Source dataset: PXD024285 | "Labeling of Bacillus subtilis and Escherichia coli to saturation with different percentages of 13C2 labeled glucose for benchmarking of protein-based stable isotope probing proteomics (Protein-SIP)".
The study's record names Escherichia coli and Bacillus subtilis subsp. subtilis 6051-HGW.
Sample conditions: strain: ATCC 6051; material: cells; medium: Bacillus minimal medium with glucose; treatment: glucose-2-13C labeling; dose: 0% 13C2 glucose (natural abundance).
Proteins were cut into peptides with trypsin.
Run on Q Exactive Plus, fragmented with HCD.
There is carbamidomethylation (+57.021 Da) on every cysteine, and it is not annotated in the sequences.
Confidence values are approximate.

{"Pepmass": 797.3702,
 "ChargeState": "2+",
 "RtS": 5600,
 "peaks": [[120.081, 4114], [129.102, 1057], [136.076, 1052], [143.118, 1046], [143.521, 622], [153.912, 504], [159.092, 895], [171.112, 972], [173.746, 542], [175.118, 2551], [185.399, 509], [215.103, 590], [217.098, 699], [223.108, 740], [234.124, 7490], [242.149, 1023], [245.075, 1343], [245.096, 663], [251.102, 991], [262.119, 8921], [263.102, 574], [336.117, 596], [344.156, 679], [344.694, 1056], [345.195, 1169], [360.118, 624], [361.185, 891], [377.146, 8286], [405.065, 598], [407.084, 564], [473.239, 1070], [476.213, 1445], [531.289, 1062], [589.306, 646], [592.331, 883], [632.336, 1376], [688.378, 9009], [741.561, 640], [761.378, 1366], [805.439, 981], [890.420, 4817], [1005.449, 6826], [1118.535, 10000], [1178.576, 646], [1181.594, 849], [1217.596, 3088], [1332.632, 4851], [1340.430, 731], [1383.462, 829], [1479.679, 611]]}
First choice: NFDVLDEETGLADR
Estimated confidence: 99%
Other candidates: -
Elemental formula: C67H104N18O27; Calculated monoisotopic mass: 1592.7318 Da; Backbone bonds with an ion: 11 of 13; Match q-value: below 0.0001; Protein: Alkyl hydroperoxide reductase C (ahpC, P80239); Protein positions: 107-120; Organism: Bacillus subtilis; Order not fixed by the main ion series: G10-L11, A12-D13
Peaks accounted for: imm F 120.081; int. GL-CO 143.118; int. GL 171.112; y1 175.118; int. DV 215.103; a2 234.124; int. GLA 242.149; int. DE 245.075; b2-NH3 245.096; b2 262.119; int. FD 263.102; y3-NH3 344.156; b3-NH3 360.118; y3 361.185; b3 377.146; b4 476.213; y5 531.289; b5 589.306; y6 632.336; y7 761.378; y8 890.420; y9 1005.449; y10 1118.535; y11 1217.596; y12 1332.632; y13 1479.679